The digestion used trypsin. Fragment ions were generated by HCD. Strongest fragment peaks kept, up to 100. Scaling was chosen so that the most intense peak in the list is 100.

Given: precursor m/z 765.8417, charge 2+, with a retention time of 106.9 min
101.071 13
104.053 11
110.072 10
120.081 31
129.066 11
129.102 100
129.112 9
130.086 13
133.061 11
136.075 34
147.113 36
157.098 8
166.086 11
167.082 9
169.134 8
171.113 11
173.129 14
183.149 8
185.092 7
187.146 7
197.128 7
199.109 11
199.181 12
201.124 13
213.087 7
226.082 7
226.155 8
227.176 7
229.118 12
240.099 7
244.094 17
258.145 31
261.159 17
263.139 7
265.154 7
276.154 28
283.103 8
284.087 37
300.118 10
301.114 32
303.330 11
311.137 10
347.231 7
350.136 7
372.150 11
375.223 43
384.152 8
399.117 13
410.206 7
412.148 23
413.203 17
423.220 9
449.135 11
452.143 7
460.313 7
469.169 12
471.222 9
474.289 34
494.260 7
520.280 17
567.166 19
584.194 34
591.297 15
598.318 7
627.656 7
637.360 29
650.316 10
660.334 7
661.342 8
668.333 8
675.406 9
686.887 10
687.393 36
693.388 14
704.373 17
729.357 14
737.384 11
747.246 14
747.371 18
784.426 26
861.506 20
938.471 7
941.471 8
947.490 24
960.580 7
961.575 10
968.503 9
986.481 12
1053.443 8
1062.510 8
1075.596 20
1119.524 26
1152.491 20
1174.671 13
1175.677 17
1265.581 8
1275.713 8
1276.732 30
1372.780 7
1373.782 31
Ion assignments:
- 101.07: imm Q
- 120.08: imm F
- 129.10: y1-H2O
- 130.09: y1-NH3
- 136.08: imm Y
- 147.11: y1
- 258.15: y2-H2O
- 276.15: y2
- 284.09: b3
- 301.11: internal-GDQ
- 375.22: y3
- 384.15: a4
- 410.21: internal-FYV
- 412.15: b4
- 452.14: b5-NH3
- 469.17: b5
- 474.29: y4
- 567.17: b6-NH3
- 584.19: b6
- 637.36: y5
- 747.25: b7
- 784.43: y6
- 947.49: y7
- 1062.51: y8
- 1119.52: y9
Top candidate: [-17.0265]-QGDQGDYFYVVEK, probability 99%
Monoisotopic mass: 1529.6674 Da | Intensity explained: 44% | Cleavages seen: 10 of 12 | Stretches of unproven order: Q1-D3